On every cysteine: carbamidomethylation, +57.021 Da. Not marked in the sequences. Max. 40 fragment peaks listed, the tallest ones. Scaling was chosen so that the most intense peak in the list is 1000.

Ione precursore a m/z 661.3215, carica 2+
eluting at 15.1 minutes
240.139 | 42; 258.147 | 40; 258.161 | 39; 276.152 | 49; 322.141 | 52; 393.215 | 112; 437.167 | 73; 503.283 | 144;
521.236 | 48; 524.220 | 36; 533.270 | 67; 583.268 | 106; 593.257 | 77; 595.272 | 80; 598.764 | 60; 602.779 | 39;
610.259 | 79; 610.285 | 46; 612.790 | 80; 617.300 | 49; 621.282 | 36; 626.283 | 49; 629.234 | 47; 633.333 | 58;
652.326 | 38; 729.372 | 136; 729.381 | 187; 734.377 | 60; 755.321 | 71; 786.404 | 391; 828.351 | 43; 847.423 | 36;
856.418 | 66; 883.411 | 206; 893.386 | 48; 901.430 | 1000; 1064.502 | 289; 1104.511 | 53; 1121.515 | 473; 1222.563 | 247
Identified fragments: 276.15 = y2 | 503.28 = y4 | 729.38 = y6 | 786.40 = y7 | 901.43 = y8 | 1064.50 = y9 | 1121.52 = y10 | 1222.56 = y11 | 258.15 = b3 | 593.26 = b6 | 883.41 = y8-H2O | 602.78 = y11-H2O++ | 322.14 = internal-TGY | 437.17 = internal-TGYN[Deamidated]
Matches:
1. VTGYN[Deamidated]GPENLEK	secure
Theoretical neutral mass: 1320.6198 Da; Mass error: +6.6 ppm; Intensity explained: 67%; Precursor neutral mass: 1320.628 Da

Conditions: Cleavage enzyme: trypsin. Instrument = timsTOF Pro.